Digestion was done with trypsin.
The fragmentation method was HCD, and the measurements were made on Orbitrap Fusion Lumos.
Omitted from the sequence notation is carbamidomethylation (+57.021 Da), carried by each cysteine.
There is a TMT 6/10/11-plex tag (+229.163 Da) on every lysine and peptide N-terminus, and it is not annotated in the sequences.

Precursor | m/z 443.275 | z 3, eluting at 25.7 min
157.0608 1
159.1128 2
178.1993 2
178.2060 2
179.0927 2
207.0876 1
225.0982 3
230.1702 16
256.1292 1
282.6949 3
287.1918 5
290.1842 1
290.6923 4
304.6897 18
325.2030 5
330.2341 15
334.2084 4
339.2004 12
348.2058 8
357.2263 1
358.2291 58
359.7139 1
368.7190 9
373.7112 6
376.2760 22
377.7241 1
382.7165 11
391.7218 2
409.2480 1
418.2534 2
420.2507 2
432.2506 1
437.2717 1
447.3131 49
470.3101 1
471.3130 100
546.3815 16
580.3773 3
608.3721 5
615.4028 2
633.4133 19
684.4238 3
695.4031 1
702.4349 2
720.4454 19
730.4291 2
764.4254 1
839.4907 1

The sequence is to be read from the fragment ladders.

The precursor, m/z 443.275 with charge state 3+, has neutral mass 1326.803 Da.

With water plus a proton (19.018) as the starting point, the y ladder from the C-terminus reads:
y1 376.2760: +357.2582 = K(+229.16)
y2 447.3131: +71.0371 = A
y3 546.3815: +99.0684 = V
y4 633.4133: +87.0318 = S
y5 720.4454: +87.0321 = S
Mass difference, last y ion to MH+: 607.37 = an unresolved gap

Start at 1.007 (a proton) and follow the b series from the N-terminus:
b1 287.1918: +286.1845 = G with the terminal +229.16
b2 358.2291: +71.0373 = A
b3 471.3130: +113.0839 = L/I
b4 608.3721: +137.0591 = H
b5 695.4031: +87.0310 = S

Answer: the peptide is GAIHSSVAK, with calculated mass 1326.803 Da. Caveat: nothing in these steps tells L from I.

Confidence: firm
Annotated peaks: int. HS-18 207.0876, int. HS 225.0982, whole tag 230.1702, b1 287.1918, b4^2 304.6897, a2 330.2341, b5-18^2 339.2004, b5^2 348.2058, b2 358.2291, y1 376.2760, b6-18^2 382.7165, b6^2 391.7218, y6-18^2 420.2507, b7-18^2 432.2506, prec-18^3 437.2717, y2 447.3131, b3 471.3130, y3 546.3815, a4 580.3773, b4 608.3721, y4-18 615.4028, y4 633.4133, b5 695.4031, y5-18 702.4349, y5 720.4454, b6-18 764.4254, y6-18 839.4907